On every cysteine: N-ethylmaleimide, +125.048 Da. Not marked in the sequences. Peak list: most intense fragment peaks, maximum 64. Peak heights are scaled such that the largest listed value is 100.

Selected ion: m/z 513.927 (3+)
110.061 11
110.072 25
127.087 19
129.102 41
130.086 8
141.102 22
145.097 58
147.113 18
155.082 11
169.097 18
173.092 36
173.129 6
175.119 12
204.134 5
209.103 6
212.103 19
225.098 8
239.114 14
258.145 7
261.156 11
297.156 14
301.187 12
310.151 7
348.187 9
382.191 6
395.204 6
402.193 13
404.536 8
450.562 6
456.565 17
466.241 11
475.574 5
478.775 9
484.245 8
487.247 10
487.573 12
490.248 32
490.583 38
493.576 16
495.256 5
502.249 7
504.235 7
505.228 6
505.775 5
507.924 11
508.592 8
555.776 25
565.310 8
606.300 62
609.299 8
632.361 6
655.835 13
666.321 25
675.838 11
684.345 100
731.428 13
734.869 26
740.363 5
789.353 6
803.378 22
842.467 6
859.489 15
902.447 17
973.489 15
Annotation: y1 +K 147.113, y2 +G 204.134, y3 +G 261.156, y4 +S 348.187, y5 +F 495.256, y6 +N 609.299, y7 +G 666.321, y8 +H 803.378, y8(2+) 402.193, y9 +V 902.447, y10 +A 973.489, y10(2+) 487.247, y11(2+) +H 555.776, y12(2+) +T 606.300, y13(2+) +V 655.835, y14(2+) +G 684.345, y14(3+) 456.565, y15(2+) +T 734.869, y15(3+) 490.248, b2 +AT 173.092, b10(2+) 466.241, y1-H2O 129.102, y1-NH3 130.086, y14-NH3(2+) 675.838, b2-H2O 155.082, b3-H2O 212.103, a2 145.097, precursor-H2O(3+) 507.924, int HA 209.103, int TH 239.114, int TGV 258.145, int THA 310.151, int GVTH 395.204, imm(H) 110.072, y15(3+)+i 490.583
Best candidate: ATGVTHAVHGNFSGGK
Conf.: 99%
Elemental formula: C66H102N22O21
Matched intensity: 72%
Backbone bonds with an ion: 15 of 15
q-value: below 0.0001
Protein match: Splicing factor 3B subunit 3 (Sf3b3, Q9W0M7)
Protein positions: 11-26
Measured neutral mass: 1538.759 Da

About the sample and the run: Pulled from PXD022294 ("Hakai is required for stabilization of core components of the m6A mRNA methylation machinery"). The sample was obtained from Drosophila melanogaster. Experimental condition: strain: S2R+; material: cells; genotype: control knockdown (lacZ dsRNA). Digestion protease: trypsin. These are HCD spectra acquired on Q Exactive Plus.